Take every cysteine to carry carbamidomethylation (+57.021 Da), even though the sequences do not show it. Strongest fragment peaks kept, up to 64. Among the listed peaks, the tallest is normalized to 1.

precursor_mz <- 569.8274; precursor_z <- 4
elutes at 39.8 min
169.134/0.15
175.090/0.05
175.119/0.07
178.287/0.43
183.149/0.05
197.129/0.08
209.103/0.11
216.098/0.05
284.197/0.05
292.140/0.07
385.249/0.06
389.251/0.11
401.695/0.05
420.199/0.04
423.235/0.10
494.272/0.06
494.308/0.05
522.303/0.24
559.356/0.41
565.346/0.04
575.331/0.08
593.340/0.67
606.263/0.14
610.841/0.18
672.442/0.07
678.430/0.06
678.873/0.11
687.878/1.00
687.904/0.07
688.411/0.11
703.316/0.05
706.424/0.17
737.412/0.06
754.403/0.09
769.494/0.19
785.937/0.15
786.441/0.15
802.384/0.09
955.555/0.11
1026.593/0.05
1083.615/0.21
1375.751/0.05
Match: HATLVALPVPGHGAGEPIGILTR
Assignment confidence: high
Precursor mass error: +0.2 ppm
Share of listed intensity explained: 82%
Bonds covered: 16 of 22
Protein: Uncharacterized HTH-type transcriptional regulator YdcI (ydcI, P77171)
Protein's organism: Escherichia coli
Assignments:
int. PV-CO: 169.13
y1: 175.12
int. PV: 197.13
b2: 209.10
int. LVA: 284.20
b3-H2O: 292.14
y7^2: 385.25
y3: 389.25
int. PGHGA: 420.20
b4: 423.24
a5: 494.31
b5: 522.30
y5: 559.36
a6: 565.35
b6-H2O: 575.33
b6: 593.34
y12^2: 610.84
y6: 672.44
a7: 678.43
y14-H2O^2: 678.87
y14^2: 687.88
b7-H2O: 688.41
b7: 706.42
y15^2: 737.41
b16^2: 754.40
y7: 769.49
y16^2: 785.94
y16^2 iso1: 786.44
y9: 955.56
y10: 1026.59
y11: 1083.62

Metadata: The sample comes from Escherichia coli. The study develops and validates false-discovery-rate estimation for protein-protein interactions identified by crosslinking mass spectrometry in E. coli. In this dataset, complexes affinity-purified from E. coli K12 strains with endogenously SPA-tagged RpoB, NusG or YacL were crosslinked with the photoactivatable crosslinker sulfo-SDA. Crosslinked peptides were separated by size exclusion and acquired per fraction in duplicate injections to map the binding site of YacL on RNA polymerase. Conditions of this sample: run type: fraction series; strain: K12; material: affinity pull-down eluate from cell lysate; genotype: SPA-tagged yacL; treatment: anti-FLAG pull-down, bait YacL; extract: sulfo-SDA crosslinked tryptic peptides, peptide size exclusion fraction; fraction: SEC fraction 07. Peptides were produced with trypsin as the protease. MS used: Orbitrap Fusion Lumos.